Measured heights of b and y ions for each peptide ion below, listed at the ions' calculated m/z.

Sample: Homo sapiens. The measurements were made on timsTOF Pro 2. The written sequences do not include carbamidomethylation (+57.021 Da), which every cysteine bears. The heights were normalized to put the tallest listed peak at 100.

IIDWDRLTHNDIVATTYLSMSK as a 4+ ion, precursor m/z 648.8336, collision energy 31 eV
452.217; 22 [y(4)]
565.301; 52 [y(5)]
632.825; 93 [b(10)^2]
690.339; 65 [b(11)^2]
746.881; 46 [b(12)^2]
829.412; 26 [y(7)]
882.457; 100 [b(15)^2]
1001.497; 26 [y(9)]

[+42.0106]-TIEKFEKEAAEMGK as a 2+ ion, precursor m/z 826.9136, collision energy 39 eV
335.175; 100 [y(3)]
464.217; 73 [y(4)]
535.254; 45 [y(5)]
606.292; 65 [y(6)]
735.334; 85 [y(7)]
863.429; 48 [y(8)]
992.472; 18 [y(9)]
1139.540; 53 [y(10)]
1396.678; 16 [y(12)]

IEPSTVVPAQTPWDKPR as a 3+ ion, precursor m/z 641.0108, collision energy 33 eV
272.172; 78 [y(2)]
399.716; 18 [y(6)^2]
400.267; 100 [y(3)]
514.270; 66 [y(8)^2]
528.266; 73 [b(5)]
598.315; 43 [y(10)^2]
647.849; 54 [y(11)^2]
701.373; 72 [y(5)]
791.423; 33 [y(14)^2]
798.426; 78 [y(6)]
899.473; 91 [y(7)]
1027.532; 16 [y(8)]
1195.622; 52 [y(10)]
1294.690; 15 [y(11)]

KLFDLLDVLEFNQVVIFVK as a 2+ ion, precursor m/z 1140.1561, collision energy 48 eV
393.250; 100 [y(3)]
504.282; 22 [b(4)]
506.334; 18 [y(4)]
605.402; 40 [y(5)]
617.366; 33 [b(5)]
730.450; 17 [b(6)]
845.477; 67 [b(7)]
944.545; 17 [b(8)]
1093.641; 65 [y(9)]
1333.740; 67 [b(11)]
1434.836; 20 [y(12)]
1662.947; 17 [y(14)]
1674.910; 18 [b(14)]